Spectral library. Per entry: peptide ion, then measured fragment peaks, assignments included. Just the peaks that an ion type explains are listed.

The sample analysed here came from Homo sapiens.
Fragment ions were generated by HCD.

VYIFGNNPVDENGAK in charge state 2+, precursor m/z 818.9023
120.080 14 immonium F
129.102 16 y1-H2O
136.076 41 immonium Y
147.113 5 y1
201.123 7 y2-NH3
233.164 13 internal-IF-CO
235.144 85 a2
249.159 13 internal-YI-CO
261.159 8 internal-IF
263.139 100 b2
275.171 5 y3
277.154 6 internal-YI
312.155 5 internal-PVD
319.140 6 internal-FGN
376.222 17 b3
389.214 16 y4
433.183 5 internal-FGNN
500.245 5 y5-H2O
518.256 18 y5
633.283 24 y6
732.351 7 y7
811.389 5 y8-H2O
812.377 8 y8-NH3
829.404 65 y8
943.445 12 y9
1057.489 8 y10
1114.510 35 y11
1244.554 7 y12-NH3
1261.577 30 y12
1374.663 7 y13
How sure: very high